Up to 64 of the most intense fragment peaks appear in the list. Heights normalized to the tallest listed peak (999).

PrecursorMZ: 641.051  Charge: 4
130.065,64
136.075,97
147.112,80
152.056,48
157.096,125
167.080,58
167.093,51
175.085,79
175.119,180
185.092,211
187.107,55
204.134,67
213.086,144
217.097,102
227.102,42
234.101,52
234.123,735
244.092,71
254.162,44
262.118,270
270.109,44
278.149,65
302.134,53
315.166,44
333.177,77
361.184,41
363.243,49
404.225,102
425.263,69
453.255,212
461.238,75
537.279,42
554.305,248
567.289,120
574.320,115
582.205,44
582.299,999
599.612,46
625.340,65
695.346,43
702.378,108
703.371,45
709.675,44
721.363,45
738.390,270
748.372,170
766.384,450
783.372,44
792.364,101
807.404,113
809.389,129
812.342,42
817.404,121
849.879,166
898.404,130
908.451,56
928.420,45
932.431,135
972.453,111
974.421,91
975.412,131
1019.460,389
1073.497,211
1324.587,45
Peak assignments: b6 (582.30) | b8 (766.38) | a8 (738.39) | a6 (554.31) | b5 (453.26) | y8 (1073.50) | int. PS (185.09) | y1 (175.12) | b8-H2O (748.37) | y14^2 (849.88) | int. PD (213.09) | y15^2 (898.40) | y6 (809.39) | int. PS-CO (157.10) | y4 (567.29) | y7 (972.45) | y3 (404.23) | y13^2 (792.36) | immonium Y (136.08) | a5 (425.26) | int. PS-H2O (167.08) | b2 (254.16) | int. PDG (270.11) | y5 (695.35) | int. EP (227.10)
Top hit: RPGAAEPSPDGTTGH[Carbamidomethyl]TYNQYTQR
How sure: 0.65
Other possibilities: RPGAAEPSPD[Carbamidomethyl]GTTGHTYNQYTQR 0.05
Observed mass: 2560.175 Da

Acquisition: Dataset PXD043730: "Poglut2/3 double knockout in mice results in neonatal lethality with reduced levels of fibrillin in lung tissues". The material is from Mus musculus. Digested with trypsin. MS instrument: Q Exactive | fragmentation: HCD.